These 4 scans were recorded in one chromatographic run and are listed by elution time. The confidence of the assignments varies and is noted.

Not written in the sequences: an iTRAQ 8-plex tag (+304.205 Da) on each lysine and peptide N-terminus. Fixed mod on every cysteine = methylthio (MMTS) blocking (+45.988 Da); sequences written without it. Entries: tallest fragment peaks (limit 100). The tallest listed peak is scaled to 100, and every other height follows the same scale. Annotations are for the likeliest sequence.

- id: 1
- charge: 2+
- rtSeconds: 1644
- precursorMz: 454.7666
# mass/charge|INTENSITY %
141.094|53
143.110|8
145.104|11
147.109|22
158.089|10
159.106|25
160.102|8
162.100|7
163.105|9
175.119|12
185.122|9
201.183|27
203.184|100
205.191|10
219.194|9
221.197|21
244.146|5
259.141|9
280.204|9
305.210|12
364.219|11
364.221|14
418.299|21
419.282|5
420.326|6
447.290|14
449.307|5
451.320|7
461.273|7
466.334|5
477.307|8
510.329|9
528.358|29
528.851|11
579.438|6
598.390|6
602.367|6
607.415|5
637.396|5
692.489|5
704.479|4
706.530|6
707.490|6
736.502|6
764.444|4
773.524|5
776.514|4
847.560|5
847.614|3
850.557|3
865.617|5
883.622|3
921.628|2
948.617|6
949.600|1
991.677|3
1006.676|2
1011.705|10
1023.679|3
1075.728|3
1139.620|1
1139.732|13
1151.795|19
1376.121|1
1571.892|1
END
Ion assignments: no assignments
Putative peptide: no confident match

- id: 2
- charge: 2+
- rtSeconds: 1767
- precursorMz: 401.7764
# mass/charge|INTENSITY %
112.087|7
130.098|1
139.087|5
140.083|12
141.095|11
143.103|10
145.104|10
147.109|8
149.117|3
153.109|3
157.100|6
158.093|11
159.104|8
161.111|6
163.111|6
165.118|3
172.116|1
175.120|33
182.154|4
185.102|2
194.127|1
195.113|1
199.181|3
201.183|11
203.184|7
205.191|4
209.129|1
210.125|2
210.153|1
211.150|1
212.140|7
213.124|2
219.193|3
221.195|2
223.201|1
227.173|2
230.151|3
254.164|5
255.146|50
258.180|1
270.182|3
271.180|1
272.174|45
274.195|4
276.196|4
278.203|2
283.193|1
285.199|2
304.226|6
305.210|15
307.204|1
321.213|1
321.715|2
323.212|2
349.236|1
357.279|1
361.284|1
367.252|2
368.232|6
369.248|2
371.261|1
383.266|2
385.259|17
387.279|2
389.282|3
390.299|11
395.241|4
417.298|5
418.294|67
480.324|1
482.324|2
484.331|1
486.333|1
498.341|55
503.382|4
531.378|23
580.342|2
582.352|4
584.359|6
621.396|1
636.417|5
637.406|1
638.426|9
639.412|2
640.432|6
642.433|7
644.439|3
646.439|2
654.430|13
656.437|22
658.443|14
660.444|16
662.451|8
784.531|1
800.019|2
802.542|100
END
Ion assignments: no assignments
Putative peptide: not identified

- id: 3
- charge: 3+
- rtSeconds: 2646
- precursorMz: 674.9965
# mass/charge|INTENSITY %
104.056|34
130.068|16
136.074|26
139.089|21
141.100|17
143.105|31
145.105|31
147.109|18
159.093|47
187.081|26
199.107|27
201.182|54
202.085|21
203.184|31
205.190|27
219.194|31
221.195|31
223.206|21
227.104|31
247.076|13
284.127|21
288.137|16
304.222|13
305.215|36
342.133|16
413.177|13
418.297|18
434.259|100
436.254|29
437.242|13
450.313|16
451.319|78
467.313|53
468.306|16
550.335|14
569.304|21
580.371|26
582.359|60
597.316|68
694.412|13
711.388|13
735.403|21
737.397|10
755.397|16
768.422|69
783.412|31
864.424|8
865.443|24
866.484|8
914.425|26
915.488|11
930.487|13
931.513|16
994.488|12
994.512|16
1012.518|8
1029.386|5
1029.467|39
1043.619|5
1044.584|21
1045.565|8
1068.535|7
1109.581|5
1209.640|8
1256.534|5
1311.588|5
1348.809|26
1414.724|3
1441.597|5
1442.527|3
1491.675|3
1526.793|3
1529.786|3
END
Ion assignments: no assignments
Putative peptide: unknown

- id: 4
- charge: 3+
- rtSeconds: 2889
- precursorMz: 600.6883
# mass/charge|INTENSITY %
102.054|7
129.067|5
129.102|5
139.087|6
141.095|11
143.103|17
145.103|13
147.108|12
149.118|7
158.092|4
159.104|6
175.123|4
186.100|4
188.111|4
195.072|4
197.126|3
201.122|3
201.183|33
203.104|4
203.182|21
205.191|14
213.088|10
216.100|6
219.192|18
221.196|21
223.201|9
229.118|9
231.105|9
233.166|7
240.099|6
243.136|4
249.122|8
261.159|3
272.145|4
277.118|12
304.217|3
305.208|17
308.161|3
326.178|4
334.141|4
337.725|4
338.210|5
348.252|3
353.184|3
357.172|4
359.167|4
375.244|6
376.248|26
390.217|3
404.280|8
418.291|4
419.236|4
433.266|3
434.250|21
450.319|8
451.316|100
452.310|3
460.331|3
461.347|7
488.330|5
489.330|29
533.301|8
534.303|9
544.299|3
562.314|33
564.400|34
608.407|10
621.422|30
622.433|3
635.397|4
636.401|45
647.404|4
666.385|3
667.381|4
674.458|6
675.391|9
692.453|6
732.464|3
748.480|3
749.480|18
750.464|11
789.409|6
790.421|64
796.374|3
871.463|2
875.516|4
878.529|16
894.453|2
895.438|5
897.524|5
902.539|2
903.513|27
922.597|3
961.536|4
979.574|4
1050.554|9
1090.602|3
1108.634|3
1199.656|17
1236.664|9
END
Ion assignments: 102.05 E immonium | 348.25 a1 | 376.25 b1 | 451.32 y1 | 461.35 a2 | 489.33 b2 | 564.40 y2 | 608.41 a3 | 636.40 b3 | 692.45 y3 | 749.48 b4 | 878.53 b5 | 979.57 b6 | 1090.60 b7-H2O | 1108.63 b7 | 1236.66 b8
Putative peptide: ALFLETEQLK
Chance of being right: 0.90
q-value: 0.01
Protein match: CD166 antigen (ALCAM, Q13740)
Location: 143-152
Apparently also in the isolation window: EQIDIFEGIK [z=3] - 562.31 b2 | 621.42 y3 | 675.39 b3 | 750.46 y4 | 790.42 b4 | 897.52 y5

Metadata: The sample was prepared from Homo sapiens. The study examines how the proteome of the human lung adenocarcinoma cell line Calu-3 changes on SARS-CoV-2 infection. Infection was done with and without calpeptin, a cysteine protease inhibitor that acts on the viral protease Mpro and on host cathepsin L and calpain. Each sample was fractionated, apparently by cation exchange, and the fractions were analysed by LC-MS/MS. The sample: strain: Calu-3; material: cells. Digestion of the proteins employed trypsin. Tandem mass spectra were obtained on TripleTOF 5600.